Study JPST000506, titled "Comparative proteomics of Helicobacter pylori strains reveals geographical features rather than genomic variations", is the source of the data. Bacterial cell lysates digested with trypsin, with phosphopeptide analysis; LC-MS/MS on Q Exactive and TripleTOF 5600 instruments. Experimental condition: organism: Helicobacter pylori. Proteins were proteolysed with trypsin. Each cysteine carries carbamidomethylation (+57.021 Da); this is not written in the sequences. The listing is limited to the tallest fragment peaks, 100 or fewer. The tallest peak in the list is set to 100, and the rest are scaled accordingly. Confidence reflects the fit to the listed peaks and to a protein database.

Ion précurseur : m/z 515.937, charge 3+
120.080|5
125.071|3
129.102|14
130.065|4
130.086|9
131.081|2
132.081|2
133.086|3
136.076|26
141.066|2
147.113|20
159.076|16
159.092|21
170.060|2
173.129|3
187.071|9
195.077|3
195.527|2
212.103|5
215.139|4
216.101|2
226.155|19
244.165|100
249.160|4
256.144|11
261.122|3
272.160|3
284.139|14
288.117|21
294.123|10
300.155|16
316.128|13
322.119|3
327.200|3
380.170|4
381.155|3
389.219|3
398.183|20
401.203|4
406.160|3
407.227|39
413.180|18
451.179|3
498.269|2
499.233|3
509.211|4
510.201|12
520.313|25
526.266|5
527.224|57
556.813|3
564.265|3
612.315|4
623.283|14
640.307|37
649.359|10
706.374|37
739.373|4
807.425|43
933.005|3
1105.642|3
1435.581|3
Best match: NPWEIVTGEIYPK - 99%
Chemical formula: C73H108N16O21
Share of listed intensity explained: 90%
Bond coverage: 11 of 12
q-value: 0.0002
From protein: Formamidase (amiF, O25836)
Measured neutral mass: 1544.789 Da
Order not shown by the fragments: N1-P2
Fragment matches:
m/z 147.113: y_1 +K
m/z 244.165: y_2 +P
m/z 407.227: y_3 +Y
m/z 520.313: y_4 +I
m/z 649.359: y_5 +E
m/z 706.374: y_6 +G
m/z 807.425: y_7 +T
m/z 212.103: b_2 +NP
m/z 398.183: b_3 +W
m/z 527.224: b_4 +E
m/z 640.307: b_5 +I
m/z 739.373: b_6 +V
m/z 129.102: y_1-H2O
m/z 130.086: y_1-NH3
m/z 226.155: y_2-H2O
m/z 389.219: y_3-H2O
m/z 195.077: b_2-NH3
m/z 380.170: b_3-H2O
m/z 381.155: b_3-NH3
m/z 509.211: b_4-H2O
m/z 510.201: b_4-NH3
m/z 623.283: b_5-NH3
m/z 499.233: a_4
m/z 612.315: a_5
m/z 131.081: internal TG-CO
m/z 141.066: internal TG-H2O
m/z 159.076: internal TG
m/z 187.071: internal GE
m/z 256.144: internal PW-CO
m/z 261.122: internal YP
m/z 284.139: internal PW
m/z 288.117: internal TGE
m/z 300.155: internal GEI
m/z 316.128: internal WE
m/z 401.203: internal TGEI
m/z 413.180: internal PWE
m/z 526.266: internal PWEI
m/z 136.076: imm Y
m/z 159.092: imm W